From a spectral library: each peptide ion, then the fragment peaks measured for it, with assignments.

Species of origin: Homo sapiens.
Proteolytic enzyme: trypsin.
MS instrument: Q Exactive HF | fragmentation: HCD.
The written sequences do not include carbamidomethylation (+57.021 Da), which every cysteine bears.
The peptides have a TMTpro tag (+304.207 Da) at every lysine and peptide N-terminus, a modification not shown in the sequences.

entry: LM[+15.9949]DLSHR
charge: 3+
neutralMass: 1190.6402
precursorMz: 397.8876
mz: [101.071, 110.072, 110.076, 112.087, 115.052, 115.087, 116.071, 120.081, 138.066, 148.043, 153.066, 155.093, 156.077, 156.593, 157.109, 158.093, 166.061, 166.087, 175.119, 175.128, 179.170, 180.102, 195.088, 195.656, 197.104, 199.072, 200.109, 201.124, 207.088, 207.125, 208.072, 213.617, 225.099, 233.181, 235.119, 237.175, 242.125, 248.194, 251.172, 251.204, 252.146, 256.651, 259.686, 263.070, 272.692, 277.141, 278.125, 283.170, 285.682, 294.167, 294.688, 295.152, 304.212, 304.231, 305.215, 308.683, 312.158, 312.178, 322.241, 325.174, 339.178, 347.237, 348.221, 351.229, 355.683, 360.169, 362.236, 364.174, 369.200, 376.252, 381.200, 382.183, 385.735, 388.252, 390.304, 406.263, 417.293, 418.265, 418.299, 434.257, 451.320, 479.327, 491.352, 494.285, 501.336, 510.292, 512.294, 519.346, 522.278, 544.379, 565.334, 592.285, 609.312, 610.297, 616.363, 626.395, 627.321, 637.307, 680.362, 710.360]
ab: [2, 45, 2, 3, 2, 2, 4, 5, 2, 2, 2, 2, 6, 5, 2, 9, 2, 2, 53, 2, 2, 2, 3, 4, 2, 3, 3, 6, 2, 2, 2, 7, 16, 4, 3, 2, 2, 2, 2, 2, 6, 4, 2, 3, 8, 2, 2, 5, 5, 3, 6, 6, 1, 4, 37, 6, 2, 16, 3, 2, 2, 4, 3, 5, 2, 1, 3, 2, 2, 4, 4, 8, 2, 3, 23, 9, 2, 2, 100, 2, 2, 2, 2, 2, 7, 2, 25, 6, 2, 2, 7, 2, 2, 3, 30, 3, 21, 1, 16, 6]
label: [null, "H immonium", null, "R-NH3 immonium", null, null, null, null, null, null, null, null, null, "y2++", "y1-H2O", "y1-NH3", null, null, "y1", null, null, null, null, null, "internal-SH-CO", null, "y3++", "internal-LS", "internal-SH-H2O", null, null, null, "internal-SH", null, null, null, null, null, null, null, null, "y4++", null, "internal-M[+15.9949]D", null, null, null, null, null, "y2-H2O", null, "y2-NH3", null, null, "cleaved tag", null, null, "y2", null, null, null, null, null, null, null, null, null, null, null, null, "y3-H2O", "y3-NH3", null, null, "a1", null, null, null, "b1", null, null, null, null, "y4-H2O", "b2-CH4SO", null, "y4", null, null, null, "b2", null, "y5-H2O", "y5-NH3", "b3-CH4SO", null, "y5", null, "b3", "y6-CH4SO"]
P(correct): 99%

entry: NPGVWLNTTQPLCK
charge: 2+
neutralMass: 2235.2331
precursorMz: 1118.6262
mz: [155.082, 159.092, 173.150, 179.170, 211.144, 216.099, 226.155, 230.171, 233.181, 248.194, 251.204, 254.150, 300.171, 305.215, 322.241, 371.176, 374.236, 388.288, 391.263, 412.236, 414.215, 418.255, 419.258, 440.230, 450.318, 451.321, 516.311, 517.281, 525.319, 538.352, 553.314, 556.307, 573.333, 589.315, 592.325, 598.299, 611.352, 627.381, 644.407, 650.330, 652.441, 655.378, 660.353, 661.351, 666.372, 667.362, 671.402, 672.401, 724.437, 734.420, 750.397, 768.404, 803.477, 814.492, 820.490, 821.489, 830.487, 841.455, 851.442, 858.482, 862.579, 869.455, 886.482, 909.502, 931.539, 932.523, 943.573, 949.549, 962.478, 971.566, 979.502, 997.514, 1050.596, 1085.608, 1110.114, 1151.645, 1168.639, 1186.658, 1248.662, 1265.687, 1269.696, 1287.706, 1304.733, 1371.734, 1378.772, 1387.775, 1397.754, 1415.762, 1547.831, 1564.851, 1657.859, 1663.885, 1800.975, 1817.995, 2059.078, 2064.124, 2075.114, 2076.114, 2081.128, 2082.133]
ab: [2, 2, 2, 2, 1, 1, 1, 11, 8, 2, 1, 5, 1, 12, 1, 2, 1, 4, 14, 2, 1, 4, 91, 6, 1, 23, 4, 1, 2, 2, 6, 2, 21, 1, 2, 1, 29, 1, 19, 2, 1, 1, 1, 1, 2, 5, 2, 41, 5, 1, 2, 2, 1, 3, 3, 100, 4, 1, 2, 19, 2, 1, 3, 3, 4, 11, 2, 7, 1, 14, 2, 5, 10, 7, 5, 9, 1, 3, 3, 11, 2, 3, 2, 1, 6, 2, 3, 6, 1, 6, 1, 2, 2, 7, 1, 1, 3, 4, 3, 5]
label: ["internal-PG", "W immonium", null, null, "internal-PL", "internal-NT", null, null, null, null, null, "internal-PGV", "internal-WL", "cleaved tag", null, "internal-PLC", null, null, "a1", null, "internal-WLN", null, "b1", "internal-PGVW", null, "y1", "b2", null, null, null, "internal-PGVWL", "b3-NH3", "b3", null, null, null, "y2", null, "a4", null, null, "b4-NH3", null, null, null, "internal-PGVWLN", null, "b4", "y3", null, null, null, "y4-H2O", null, null, "y4", "a5", "b5-NH3", null, "b5", null, null, null, "y13++", null, "y5-NH3", "a6", "y5", null, "b6", null, null, "y6", "b7", "precursor-NH3++", "y7", "b8-H2O", "b8", "y8-NH3", "y8", "b9-H2O", "b9", null, null, "y9", "a10", "b10-H2O", "b10", "y10-NH3", "y10", null, null, "y13-NH3", "y13", null, null, null, null, null, null]
P(correct): 99%

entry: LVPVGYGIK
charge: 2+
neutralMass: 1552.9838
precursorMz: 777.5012
mz: [115.294, 115.401, 115.406, 169.134, 173.150, 179.170, 197.129, 230.171, 233.181, 251.205, 254.150, 290.184, 297.201, 303.262, 304.231, 305.215, 335.254, 363.203, 388.289, 389.218, 390.304, 390.333, 417.213, 417.292, 418.299, 446.239, 451.321, 467.308, 474.234, 489.372, 516.368, 517.368, 518.415, 519.824, 559.324, 564.406, 587.319, 614.420, 621.427, 662.422, 680.380, 681.377, 685.497, 686.392, 687.395, 713.489, 733.422, 734.428, 770.513, 784.492, 806.468, 808.471, 833.493, 841.513, 876.498, 877.498, 882.517, 883.515, 893.536, 905.585, 906.589, 933.574, 934.583, 940.581, 941.582, 950.568, 951.568, 977.569, 983.594, 990.596, 991.603, 1019.612, 1020.625, 1037.634, 1038.636, 1089.659, 1104.684, 1136.704, 1137.704, 1250.785, 1322.820, 1325.826, 1375.824, 1382.863, 1392.856, 1393.860, 1398.880, 1399.878, 1400.879]
ab: [1, 2, 1, 4, 3, 2, 2, 12, 11, 1, 4, 1, 1, 1, 2, 21, 1, 1, 3, 2, 24, 1, 2, 1, 100, 2, 34, 2, 3, 12, 1, 71, 2, 1, 3, 6, 2, 2, 19, 1, 1, 1, 3, 2, 2, 6, 2, 3, 3, 5, 3, 2, 1, 20, 3, 6, 3, 6, 1, 1, 1, 2, 4, 2, 4, 1, 2, 1, 1, 1, 4, 1, 3, 29, 54, 1, 3, 3, 8, 2, 2, 2, 1, 1, 2, 14, 2, 12, 16]
label: [null, null, null, "internal-VP-CO", null, null, "internal-VP", null, null, null, "internal-PVG", null, null, null, null, "cleaved tag", null, null, null, null, "a1", null, "internal-PVGY", null, "b1", null, "y1", null, "internal-PVGYG", "a2", null, "b2", null, null, null, "y2", "internal-PVGYGI", "b3", "y3", null, null, null, "a4", null, null, "b4", null, null, "b5", "y4", null, null, null, "y5", null, null, null, null, null, "a6", "a6 isotope", "b6", null, "y6", null, null, null, null, null, "b7", null, null, null, "y7", null, null, null, "y8", null, null, null, null, null, null, null, null, null, null, null]
P(correct): 99%

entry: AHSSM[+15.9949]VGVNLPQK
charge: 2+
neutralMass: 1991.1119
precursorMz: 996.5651
mz: [107.171, 110.072, 173.150, 179.170, 225.099, 230.171, 232.177, 233.181, 305.215, 348.257, 376.252, 388.288, 450.318, 451.320, 485.316, 495.754, 513.312, 521.315, 570.305, 572.348, 579.380, 582.332, 600.343, 602.309, 617.371, 641.398, 658.422, 658.855, 659.381, 669.365, 675.430, 676.432, 687.376, 742.417, 752.403, 764.372, 770.413, 776.943, 789.517, 808.944, 815.471, 834.412, 841.488, 869.482, 877.456, 886.535, 903.561, 905.480, 926.504, 933.481, 941.452, 943.542, 955.561, 956.056, 964.566, 987.563, 988.059, 990.502, 1002.630, 1025.572, 1042.615, 1059.651, 1061.568, 1089.571, 1092.558, 1097.581, 1098.580, 1139.615, 1158.717, 1203.614, 1208.711, 1215.741, 1224.705, 1234.687, 1241.755, 1252.700, 1288.703, 1316.697, 1328.789, 1392.774, 1415.821, 1477.806, 1479.817, 1542.799, 1552.879, 1616.881, 1695.960, 1698.956, 1749.973, 1750.972, 1755.986, 1766.988, 1767.989, 1771.998, 1773.008, 1774.008, 1830.990, 1831.990, 1837.006, 1838.008]
ab: [1, 1, 1, 1, 1, 9, 3, 7, 10, 5, 25, 5, 1, 28, 9, 2, 20, 1, 1, 3, 4, 2, 12, 2, 2, 1, 2, 1, 3, 3, 4, 100, 9, 2, 1, 1, 8, 3, 13, 2, 6, 7, 2, 8, 2, 1, 13, 2, 7, 6, 1, 1, 4, 8, 47, 2, 4, 4, 2, 10, 2, 11, 2, 5, 1, 1, 2, 14, 4, 10, 1, 2, 4, 1, 2, 16, 3, 9, 2, 2, 3, 2, 2, 1, 3, 1, 1, 2, 2, 2, 3, 6, 12, 1, 10, 13, 2, 5, 4, 6]
label: [null, "H immonium", null, null, "internal-HS", null, null, null, "cleaved tag", "a1", "b1", null, null, "y1", "a2", "b7++", "b2", null, null, "a3", "y2", "b3-H2O", "b3", "b9++", null, null, "y3-H2O", "b10++", "a4", "b4-H2O", null, "y3", "b4", null, null, null, "b5-CH4SO", "y12-CH4SO++", "y4", "y12++", null, "b5", null, "b6-CH4SO", null, "y5-NH3", "y5", "a6", "b7-CH4SO", "b6", null, null, null, null, "precursor-CH4SO++", "precursor-H2O++", "precursor-NH3++", "b7", "y6", "b8-CH4SO", "y7-NH3", "y7", "a8", "b8", null, null, null, "b9-CH4SO", "y8", "b9", null, null, null, null, "y9-CH4SO", "b10-CH4SO", "a10", "b10", "y10-CH4SO", null, "y11-CH4SO", "b12-CH4SO", "y11", null, "y12-CH4SO", "y12", null, null, null, null, null, null, null, null, null, null, null, null, null, null]
P(correct): 99%

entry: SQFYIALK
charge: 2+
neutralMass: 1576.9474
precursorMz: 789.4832
mz: [104.834, 112.726, 112.731, 120.081, 136.076, 158.201, 158.208, 173.150, 179.170, 186.153, 216.098, 230.171, 230.183, 232.178, 233.181, 248.194, 276.135, 290.185, 296.205, 297.202, 303.278, 305.215, 311.139, 348.194, 364.252, 374.236, 388.288, 392.247, 409.272, 410.286, 424.223, 424.289, 439.199, 450.319, 451.321, 452.284, 480.326, 481.324, 492.310, 495.262, 502.295, 508.221, 513.257, 520.306, 535.258, 564.405, 571.359, 594.410, 599.353, 623.323, 635.385, 635.441, 639.380, 653.396, 658.310, 667.375, 667.440, 670.427, 698.421, 748.527, 755.448, 757.471, 760.414, 771.390, 780.479, 780.973, 802.443, 824.460, 830.439, 860.442, 881.483, 898.517, 911.591, 915.528, 925.513, 926.507, 943.523, 973.529, 980.555, 986.561, 1013.568, 1014.560, 1058.659, 1099.645, 1127.643, 1186.717, 1194.671, 1273.749, 1345.783, 1348.796, 1399.800, 1400.774, 1404.821, 1405.826, 1416.820, 1417.822, 1419.776, 1420.778, 1422.840, 1423.842]
ab: [3, 3, 2, 4, 5, 3, 2, 11, 6, 2, 3, 44, 3, 4, 27, 4, 3, 3, 4, 3, 3, 40, 2, 2, 6, 6, 11, 43, 2, 3, 4, 7, 6, 4, 86, 17, 3, 5, 10, 2, 11, 3, 3, 45, 3, 54, 4, 3, 15, 2, 13, 84, 28, 4, 3, 70, 2, 4, 8, 32, 2, 3, 3, 2, 3, 4, 31, 4, 100, 4, 9, 4, 22, 13, 2, 10, 73, 3, 6, 2, 2, 67, 13, 2, 25, 5, 3, 6, 3, 6, 7, 4, 3, 7, 26, 44, 4, 4, 39, 70]
label: [null, null, null, "F immonium", "Y immonium", null, null, null, null, null, null, null, null, null, null, null, "internal-QF", null, null, null, null, "cleaved tag", "internal-FY", "internal-YIA", "a1", null, null, "b1", null, null, "internal-FYI", null, "internal-QFY", null, "y1", null, null, null, "a2", "internal-FYIA", "b2-H2O", null, null, "b2", null, "y2", null, null, null, null, null, "y3", "a3", null, null, "b3", null, null, null, "y4", null, null, null, null, "precursor-H2O++", "precursor-NH3++", "a4", null, "b4", null, null, null, "y5", "a5", "b5-H2O", null, "b5", null, null, "a6", null, "b6", "y6", "a7", "b7", "y7", null, null, null, null, null, null, null, null, null, null, null, null, null, null]
P(correct): 99%